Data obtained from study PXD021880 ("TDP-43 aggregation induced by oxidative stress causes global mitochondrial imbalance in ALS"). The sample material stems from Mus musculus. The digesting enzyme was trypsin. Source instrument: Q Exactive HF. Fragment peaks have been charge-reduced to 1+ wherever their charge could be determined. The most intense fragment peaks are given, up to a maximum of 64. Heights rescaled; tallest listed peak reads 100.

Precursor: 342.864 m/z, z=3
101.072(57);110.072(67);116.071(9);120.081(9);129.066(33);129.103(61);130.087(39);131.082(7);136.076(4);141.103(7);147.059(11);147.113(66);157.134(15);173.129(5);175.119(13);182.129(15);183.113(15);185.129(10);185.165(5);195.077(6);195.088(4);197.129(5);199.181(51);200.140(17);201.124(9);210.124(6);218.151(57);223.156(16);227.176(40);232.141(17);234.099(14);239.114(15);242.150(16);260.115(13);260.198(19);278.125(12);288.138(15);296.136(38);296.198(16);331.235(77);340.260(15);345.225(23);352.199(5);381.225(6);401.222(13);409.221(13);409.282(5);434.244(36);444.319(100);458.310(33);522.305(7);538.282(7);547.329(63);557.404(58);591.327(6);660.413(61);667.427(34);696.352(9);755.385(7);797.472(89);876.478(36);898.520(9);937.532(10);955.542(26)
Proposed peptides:
1. AGTHILC(pam)IK	70%
Marked peaks:
147.113	y_1
260.198	y_2
434.244	y_3
547.329	y_4
660.413	y_5
797.472	y_6
898.520	y_7
955.542	y_8
129.066	b_2
129.103	y_1-H2O
130.087	y_1-NH3
937.532	y_8-H2O
101.072	a_2
278.125	int GTH-H2O
296.136	int GTH
352.199	int THI
401.222	int ILC(pam)
409.221	int GTHI
538.282	int HILC(pam)
110.072	immonium H